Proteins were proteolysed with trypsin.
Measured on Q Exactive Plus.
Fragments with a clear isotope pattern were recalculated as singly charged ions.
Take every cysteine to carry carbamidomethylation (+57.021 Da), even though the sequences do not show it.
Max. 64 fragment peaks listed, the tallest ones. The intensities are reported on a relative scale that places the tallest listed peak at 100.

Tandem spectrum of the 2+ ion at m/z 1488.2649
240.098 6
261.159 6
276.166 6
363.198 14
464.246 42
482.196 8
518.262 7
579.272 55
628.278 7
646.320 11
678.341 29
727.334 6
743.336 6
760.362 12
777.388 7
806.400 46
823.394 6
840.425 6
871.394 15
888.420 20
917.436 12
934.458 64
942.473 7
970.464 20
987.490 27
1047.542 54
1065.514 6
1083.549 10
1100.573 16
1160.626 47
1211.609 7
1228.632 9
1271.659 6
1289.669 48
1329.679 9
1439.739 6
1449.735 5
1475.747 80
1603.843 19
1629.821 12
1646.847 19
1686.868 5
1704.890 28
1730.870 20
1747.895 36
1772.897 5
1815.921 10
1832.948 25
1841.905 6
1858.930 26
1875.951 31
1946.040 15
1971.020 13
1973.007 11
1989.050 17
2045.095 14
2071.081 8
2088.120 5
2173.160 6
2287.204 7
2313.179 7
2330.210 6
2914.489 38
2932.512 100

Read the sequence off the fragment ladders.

The precursor, m/z 1488.2649 with charge state 2+, has neutral mass 2974.515 Da.

Start at 19.018 (water plus a proton) and follow the y series from the C-terminus:
y2 276.166: +257.148 = possibly E + K, or R + T
y3 363.198: +87.032 = S
y4 464.246: +101.048 = T
y5 579.272: +115.026 = D
y6 678.341: +99.069 = V
y7 806.400: +128.059 = Q
y8 934.458: +128.058 = Q
y9 1047.542: +113.084 = L/I
y10 1160.626: +113.084 = L/I
y11 1289.669: +129.043 = E
y12 1475.747: +186.078 = W
y13 1646.847: +171.100 = K(+43.01)
y14 1747.895: +101.048 = T
y15 1875.951: +128.056 = Q
y16 1989.050: +113.099 = L/I
y17 2088.120: +99.070 = V
y19 2330.210: +242.090 = possibly N + Q
Going from the last y ion to the whole peptide (MH+): 645.31 = unidentified residues

Reading from the N-terminal end, the b series starts at a proton (1.007):
b2 261.159: +260.152 = possibly F + L/I
b4 518.262: +257.103 = possibly A + W, or C(+57.02) + P, or E + Q
b5 646.320: +128.058 = Q
b6 760.362: +114.042 = N
b7 888.420: +128.058 = Q
b8 987.490: +99.070 = V
b9 1100.573: +113.083 = L/I
b10 1228.632: +128.059 = Q
b11 1329.679: +101.047 = T
b 1686.868: +357.189 = unidentified residues

What the steps support is (260.152 Da)(257.103 Da)QNQVLQTK(carb)WELLQQVDTS(257.148 Da); they leave the rest open. Read L as L or I.

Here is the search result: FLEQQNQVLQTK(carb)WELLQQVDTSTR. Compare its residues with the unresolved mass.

- FL: calculated 260.152, observed 260.152
- EQ: calculated 257.101, observed 257.103
- TR: calculated 257.149, observed 257.148
Its calculated mass is 2974.515 Da, and the precursor gives 2974.515.

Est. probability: 90%
Identified fragments: b2 (261.159); y2 (276.166); y3 (363.198); y4 (464.246); b4 (518.262); y5 (579.272); b5 (646.320); y6 (678.341); b6-NH3 (743.336); b6 (760.362); y7 (806.400); b7-NH3 (871.394); b7 (888.420); y8-NH3 (917.436); y8 (934.458); b8-NH3 (970.464); b8 (987.490); y9 (1047.542); b9-NH3 (1083.549); b9 (1100.573); y10 (1160.626); b10-NH3 (1211.609); b10 (1228.632); y11-H2O (1271.659); y11 (1289.669); b11 (1329.679); y12 (1475.747); y13-NH3 (1629.821); y13 (1646.847); b13 (1686.868); y14-NH3 (1730.870); y14 (1747.895); y15-NH3 (1858.930); y15 (1875.951); y16-H2O (1971.020); y16 (1989.050); y17-NH3 (2071.081); y17 (2088.120); y19-NH3 (2313.179); y19 (2330.210)